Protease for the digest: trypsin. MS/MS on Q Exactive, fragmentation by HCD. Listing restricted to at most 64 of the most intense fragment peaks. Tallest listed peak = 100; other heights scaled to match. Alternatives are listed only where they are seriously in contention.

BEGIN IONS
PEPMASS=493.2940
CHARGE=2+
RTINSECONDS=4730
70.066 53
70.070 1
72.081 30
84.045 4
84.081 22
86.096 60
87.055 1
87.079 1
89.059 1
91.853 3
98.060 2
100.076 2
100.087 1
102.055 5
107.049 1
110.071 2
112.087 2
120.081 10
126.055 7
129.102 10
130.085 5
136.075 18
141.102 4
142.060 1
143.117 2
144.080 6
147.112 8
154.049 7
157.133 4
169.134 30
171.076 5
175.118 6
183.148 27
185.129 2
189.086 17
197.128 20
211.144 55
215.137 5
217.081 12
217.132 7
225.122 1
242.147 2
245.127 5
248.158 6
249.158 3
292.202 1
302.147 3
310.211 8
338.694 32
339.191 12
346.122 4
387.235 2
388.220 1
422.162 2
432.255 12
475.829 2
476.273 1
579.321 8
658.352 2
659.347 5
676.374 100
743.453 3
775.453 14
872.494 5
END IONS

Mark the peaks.
imm(P) at 70.07 | imm(V) at 72.08 | imm(L/I) at 86.10 | imm(R-NH3) at 112.09 | imm(F) at 120.08 | internal-PV-CO at 169.13 | y1 at 175.12 | a2 at 183.15 | internal-PV at 197.13 | b2 at 211.14 | y2-NH3 at 245.13 | b3-H2O at 292.20 | internal-PFG at 302.15 | b3 at 310.21 | y6^2 at 338.69 | y7^2 at 388.22 | y4 at 432.26 | y5 at 579.32 | y6-NH3 at 659.35 | y6 at 676.37 | y7 at 775.45 | y8 at 872.49

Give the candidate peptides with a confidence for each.
1. LPVPFGLSR, probability 0.99

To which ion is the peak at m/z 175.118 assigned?
m/z 175.118 corresponds to y1, i.e. the last residue (R), charge 1+.

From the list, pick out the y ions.
y1, y4, y5, y6, y7 and y8.

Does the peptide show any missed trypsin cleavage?
The peptide contains none.